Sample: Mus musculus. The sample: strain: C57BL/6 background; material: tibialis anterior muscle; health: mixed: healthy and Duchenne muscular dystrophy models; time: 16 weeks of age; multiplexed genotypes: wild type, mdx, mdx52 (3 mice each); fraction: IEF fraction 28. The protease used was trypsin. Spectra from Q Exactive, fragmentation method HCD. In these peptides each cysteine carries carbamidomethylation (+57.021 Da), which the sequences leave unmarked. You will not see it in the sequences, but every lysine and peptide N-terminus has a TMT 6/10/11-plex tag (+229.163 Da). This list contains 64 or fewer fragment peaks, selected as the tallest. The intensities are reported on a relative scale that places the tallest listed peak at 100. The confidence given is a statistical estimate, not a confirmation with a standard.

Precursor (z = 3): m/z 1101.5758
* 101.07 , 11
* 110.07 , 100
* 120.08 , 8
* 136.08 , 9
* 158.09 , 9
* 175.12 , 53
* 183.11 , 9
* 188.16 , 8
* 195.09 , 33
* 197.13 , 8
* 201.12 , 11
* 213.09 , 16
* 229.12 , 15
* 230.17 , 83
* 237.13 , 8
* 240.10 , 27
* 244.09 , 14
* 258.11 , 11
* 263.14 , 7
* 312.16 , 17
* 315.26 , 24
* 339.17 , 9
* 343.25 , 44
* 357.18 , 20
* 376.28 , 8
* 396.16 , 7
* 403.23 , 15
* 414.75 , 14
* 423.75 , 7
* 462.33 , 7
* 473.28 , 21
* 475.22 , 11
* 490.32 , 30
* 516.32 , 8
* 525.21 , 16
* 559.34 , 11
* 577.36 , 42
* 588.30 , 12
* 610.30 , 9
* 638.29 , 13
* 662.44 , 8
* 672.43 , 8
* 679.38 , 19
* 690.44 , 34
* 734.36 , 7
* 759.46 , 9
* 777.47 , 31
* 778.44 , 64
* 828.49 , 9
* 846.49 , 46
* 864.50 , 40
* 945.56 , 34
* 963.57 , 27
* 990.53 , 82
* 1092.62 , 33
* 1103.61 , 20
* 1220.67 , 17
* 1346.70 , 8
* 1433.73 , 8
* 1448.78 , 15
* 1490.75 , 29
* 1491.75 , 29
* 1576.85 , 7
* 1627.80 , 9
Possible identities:
1. LFSLSSVEQLDQVHGSNEIPDVYIVER: 0.99
Mods: only the fixed ones | Elemental formula: C144[13C]4H233N36[15N]O48 | Precursor error: +0.7 ppm | Intensity explained: 91% | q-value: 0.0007 | From protein: WD repeat domain phosphoinositide-interacting protein 1 (Wipi1, Q8R3E3) | Location: 39-65 | Taxon: Mus musculus | Residues whose order the peaks leave open: L10-D11, N17-E18, P20-D21, V25-E26
Ions assigned:
* 101.07 , 11 [imm(Q)]
* 110.07 , 100 [imm(H)]
* 120.08 , 8 [imm(F)]
* 136.08 , 9 [imm(Y)]
* 158.09 , 9 [y1-17]
* 175.12 , 53 [y1]
* 183.11 , 9 [int SL-18]
* 188.16 , 8 [?]
* 195.09 , 33 [int HG]
* 197.13 , 8 [?]
* 201.12 , 11 [int SL]
* 213.09 , 16 [int PD]
* 229.12 , 15 [int VE]
* 230.17 , 83 [whole tag]
* 237.13 , 8 [int VH]
* 240.10 , 27 [int EQ-18]
* 244.09 , 14 [int DQ]
* 258.11 , 11 [int EQ]
* 263.14 , 7 [int VY]
* 312.16 , 17 [int PDV]
* 315.26 , 24 [a1]
* 339.17 , 9 [int VEQ-18]
* 343.25 , 44 [b1]
* 357.18 , 20 [int VEQ]
* 376.28 , 8 [?]
* 396.16 , 7 [int HGSN]
* 403.23 , 15 [y3]
* 414.75 , 14 [?]
* 423.75 , 7 [?]
* 462.33 , 7 [a2]
* 473.28 , 21 [?]
* 475.22 , 11 [int PDVY]
* 490.32 , 30 [b2]
* 516.32 , 8 [y4]
* 525.21 , 16 [?]
* 559.34 , 11 [b3-18]
* 577.36 , 42 [b3]
* 588.30 , 12 [int PDVYI]
* 610.30 , 9 [?]
* 638.29 , 13 [?]
* 662.44 , 8 [a4]
* 672.43 , 8 [b4-18]
* 679.38 , 19 [y5]
* 690.44 , 34 [b4]
* 734.36 , 7 [?]
* 759.46 , 9 [b5-18]
* 777.47 , 31 [b5]
* 778.44 , 64 [y6]
* 828.49 , 9 [?]
* 846.49 , 46 [b6-18]
* 864.50 , 40 [b6]
* 945.56 , 34 [b7-18]
* 963.57 , 27 [b7]
* 990.53 , 82 [y8]
* 1092.62 , 33 [b8]
* 1103.61 , 20 [y9]
* 1220.67 , 17 [b9]
* 1346.70 , 8 [y11]
* 1433.73 , 8 [y12]
* 1448.78 , 15 [b11]
* 1490.75 , 29 [y13]
* 1491.75 , 29 [y13 isotope]
* 1576.85 , 7 [b12]
* 1627.80 , 9 [y14]